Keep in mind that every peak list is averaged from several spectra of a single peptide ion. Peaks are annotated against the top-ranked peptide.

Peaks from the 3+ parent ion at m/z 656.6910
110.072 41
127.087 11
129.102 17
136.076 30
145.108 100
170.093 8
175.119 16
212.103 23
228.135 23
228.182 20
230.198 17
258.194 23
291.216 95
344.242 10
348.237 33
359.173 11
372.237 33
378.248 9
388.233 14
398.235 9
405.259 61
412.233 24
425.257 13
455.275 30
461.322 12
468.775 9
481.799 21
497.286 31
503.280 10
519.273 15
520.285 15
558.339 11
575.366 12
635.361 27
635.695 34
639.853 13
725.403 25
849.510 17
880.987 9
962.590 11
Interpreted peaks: 145.108: intact tag, 230.198: a1, 258.194: b1, 291.216: y1, 344.242: a2, 359.173: int(PNF), 372.237: b2, 388.233: y2-NH3, 405.259: y2, 425.257: y5²⁺, 455.275: b3-CH4SO, 481.799: y6²⁺, 519.273: b3, 520.285: y3, 558.339: int(LGK[iTRAQ4plex]D), 635.361: parent-CH4SO³⁺, 635.695: parent-CH4SO³⁺ M+1, 725.403: y10²⁺, 849.510: y5, 962.590: y6
Suggested sequence: [iTRAQ4plex]-LNM[Oxidation]PNFELGK[iTRAQ4plex]DNK[iTRAQ4plex]
Estimated probability: 99%
Also possible: none
Modifications: an iTRAQ 4-plex tag on the N-terminus, oxidation on M3, an iTRAQ 4-plex tag on K10 and an iTRAQ 4-plex tag on K13
Chemical formula: C78[13C]9H142N21[15N]3O25S
Monoisotopic mass: 1967.0512 Da
Matched intensity: 62%
Backbone bonds with an ion: 8 of 12
Order taken from the database: P4-E7, G9-K10

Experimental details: The sample derives from Plasmodium falciparum. Fragmentation was done with HCD.